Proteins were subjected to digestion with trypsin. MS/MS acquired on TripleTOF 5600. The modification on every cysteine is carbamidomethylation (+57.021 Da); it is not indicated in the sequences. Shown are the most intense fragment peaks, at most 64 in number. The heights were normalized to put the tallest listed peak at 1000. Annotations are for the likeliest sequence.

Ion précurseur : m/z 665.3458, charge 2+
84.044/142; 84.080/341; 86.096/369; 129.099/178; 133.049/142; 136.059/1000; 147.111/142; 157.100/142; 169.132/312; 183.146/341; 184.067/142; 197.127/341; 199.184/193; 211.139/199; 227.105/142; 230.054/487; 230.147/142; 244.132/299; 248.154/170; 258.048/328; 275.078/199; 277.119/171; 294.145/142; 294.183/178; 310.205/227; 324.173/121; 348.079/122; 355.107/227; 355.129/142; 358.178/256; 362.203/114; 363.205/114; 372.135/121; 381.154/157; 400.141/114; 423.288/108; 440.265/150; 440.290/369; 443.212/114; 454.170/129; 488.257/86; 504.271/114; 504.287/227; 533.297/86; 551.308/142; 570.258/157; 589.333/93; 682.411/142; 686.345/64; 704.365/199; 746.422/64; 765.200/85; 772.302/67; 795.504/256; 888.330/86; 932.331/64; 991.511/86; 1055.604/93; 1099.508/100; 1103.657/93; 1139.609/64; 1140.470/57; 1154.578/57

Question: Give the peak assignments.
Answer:
- y1, 147.11
- y2, 294.15
- y4, 504.29
- y6, 746.42
- y9, 1055.60
- b2, 275.08
- b3, 372.14
- y2-CH4SO, 230.15
- y2-NH3, 277.12
- y6-CH4SO, 682.41
- b2-NH3, 258.05
- b3-NH3, 355.11
- b4-NH3, 454.17
- Imm-E-H2O, 84.04
- Imm-K-NH3, 84.08
- Imm-L/I, 86.10

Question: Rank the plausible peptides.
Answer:
1. CNPVLLEPIM[Oxidation]K (prob. 99%)

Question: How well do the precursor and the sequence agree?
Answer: Theoretical m/z = 665.3489, thus error = -4.6 ppm.